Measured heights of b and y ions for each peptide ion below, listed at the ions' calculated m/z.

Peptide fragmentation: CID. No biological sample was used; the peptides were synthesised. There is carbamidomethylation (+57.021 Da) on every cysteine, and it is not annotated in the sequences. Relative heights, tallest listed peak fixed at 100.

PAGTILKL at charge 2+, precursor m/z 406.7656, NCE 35
(132.1019,10.0) (y1)
(169.0972,34.0) (b2)
(226.1186,11.0) (b3)
(243.6861,1.0) (y4²⁺)
(260.1969,37.0) (y2)
(294.2100,1.0) (y5²⁺)
(327.1663,16.0) (b4)
(341.2183,18.0) (b7²⁺)
(358.2393,2.0) (y7²⁺)
(373.2809,17.0) (y3)
(440.2504,24.0) (b5)
(486.3650,13.0) (y4)
(553.3344,91.0) (b6)
(587.4127,7.0) (y5)
(644.4341,100.0) (y6)
(681.4294,30.0) (b7)
(715.4713,46.0) (y7)

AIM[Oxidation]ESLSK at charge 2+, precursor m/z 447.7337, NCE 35
(147.1128,2.0) (y1)
(185.1284,19.0) (b2)
(234.1448,5.0) (y2)
(332.1638,12.0) (b3)
(347.2289,3.0) (y3)
(355.6731,26.0) (y6²⁺)
(412.2151,17.0) (y7²⁺)
(434.2609,6.0) (y4)
(461.2065,2.0) (b4)
(548.2385,1.0) (b5)
(563.3035,28.0) (y5)
(661.3225,2.0) (b6)
(710.3389,100.0) (y6)
(748.3546,3.0) (b7)

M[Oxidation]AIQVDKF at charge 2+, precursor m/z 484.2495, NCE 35
(166.0863,37.4) (y1)
(219.0798,47.0) (b2)
(294.1812,31.3) (y2)
(318.6712,3.6) (y5²⁺)
(332.1638,84.3) (b3)
(375.2133,8.4) (y6²⁺)
(401.7100,45.8) (b7²⁺)
(409.2082,56.6) (y3)
(410.7318,16.9) (y7²⁺)
(460.2224,31.3) (b4)
(508.2766,47.0) (y4)
(559.2908,47.0) (b5)
(636.3351,100.0) (y5)
(674.3178,60.3) (b6)
(749.4192,68.7) (y6)
(802.4128,60.3) (b7)
(820.4564,10.8) (y7)

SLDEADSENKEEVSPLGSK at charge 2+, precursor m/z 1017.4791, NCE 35
(291.1663,7.0) (y3)
(316.1503,7.0) (b3)
(404.2504,10.0) (y4)
(445.1929,4.0) (b4)
(501.3031,88.0) (y5)
(516.2300,7.0) (b5)
(537.2955,1.0) (y10²⁺)
(545.2384,1.0) (b10²⁺)
(588.3351,100.0) (y6)
(594.3170,2.0) (y11²⁺)
(631.2570,16.0) (b6)
(687.4036,39.0) (y7)
(702.3542,27.0) (y13²⁺)
(718.2890,5.0) (b7)
(759.8677,17.0) (y14²⁺)
(767.3312,2.0) (b14²⁺)
(795.3863,36.0) (y15²⁺)
(815.8575,2.0) (b15²⁺)
(816.4462,57.0) (y8)
(847.3316,11.0) (b8)
(859.9076,92.0) (y16²⁺)
(872.3996,2.0) (b16²⁺)
(900.9103,5.0) (b17²⁺)
(917.4211,55.0) (y17²⁺)
(944.4263,10.0) (b18²⁺)
(945.4888,62.0) (y9)
(961.3745,9.0) (b9)
(973.9631,6.0) (y18²⁺)
(1073.5837,28.0) (y10)
(1089.4695,12.0) (b10)
(1187.6266,53.0) (y11)
(1218.5121,24.0) (b11)
(1316.6692,21.0) (y12)
(1347.5547,30.0) (b12)
(1403.7013,75.0) (y13)
(1446.6230,61.0) (b13)
(1518.7281,30.0) (y14)
(1533.6552,45.0) (b14)
(1589.7654,10.0) (y15)
(1630.7079,2.0) (b15)
(1743.7919,11.0) (b16)
(1800.8134,3.0) (b17)
(1833.8348,2.0) (y17)
(1887.8455,2.0) (b18)

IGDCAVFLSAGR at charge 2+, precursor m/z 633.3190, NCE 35
(232.1404,7.0) (y2)
(286.1397,4.0) (b3)
(303.1775,12.0) (y3)
(390.2096,50.0) (y4)
(446.1704,8.0) (b4)
(490.7527,3.0) (y9²⁺)
(503.2936,42.0) (y5)
(517.2075,13.0) (b5)
(548.2662,2.0) (y10²⁺)
(576.7770,2.0) (y11²⁺)
(616.2759,38.0) (b6)
(650.3621,100.0) (y6)
(749.4304,41.0) (y7)
(763.3444,16.0) (b7)
(820.4676,19.0) (y8)
(876.4284,20.0) (b8)
(963.4604,4.0) (b9)
(980.4982,9.0) (y9)
(1034.4976,2.0) (b10)
(1091.5190,2.0) (b11)
(1095.5251,4.0) (y10)
(1152.5466,7.0) (y11)

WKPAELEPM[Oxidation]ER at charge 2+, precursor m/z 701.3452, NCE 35
(315.1815,10.0) (b2)
(544.2581,21.0) (y9²⁺)
(548.2497,10.0) (y4)
(608.3055,3.0) (y10²⁺)
(612.3140,2.0) (b5)
(677.2923,6.0) (y5)
(725.3981,2.0) (b6)
(790.3763,6.0) (y6)
(854.4407,5.0) (b7)
(919.4189,3.0) (y7)
(990.4561,2.0) (y8)
(1087.5088,100.0) (y9)

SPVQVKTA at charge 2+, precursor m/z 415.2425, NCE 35
(185.0921,32.0) (b2)
(191.1026,38.0) (y2)
(209.6366,2.0) (y4²⁺)
(273.6659,2.0) (y5²⁺)
(284.1605,43.0) (b3)
(319.1976,32.0) (y3)
(320.1949,8.0) (b6²⁺)
(323.2001,69.0) (y6²⁺)
(370.7187,48.0) (b7²⁺)
(371.7265,100.0) (y7²⁺)
(418.2660,7.0) (y4)
(511.2875,51.0) (b5)
(546.3246,77.0) (y5)
(639.3824,59.0) (b6)
(645.3930,70.0) (y6)
(740.4301,12.0) (b7)
(742.4457,2.0) (y7)

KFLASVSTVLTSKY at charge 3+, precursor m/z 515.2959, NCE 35
(182.0812,12.5) (y1)
(397.2082,4.2) (y3)
(460.2918,1.4) (b4)
(467.2738,6.9) (b9²⁺)
(498.2558,8.3) (y4)
(499.2819,2.8) (y9²⁺)
(574.3397,5.6) (b11²⁺)
(611.3399,8.3) (y5)
(617.8557,1.4) (b12²⁺)
(646.3923,1.4) (b6)
(681.9032,100.0) (b13²⁺)
(933.5404,2.8) (b9)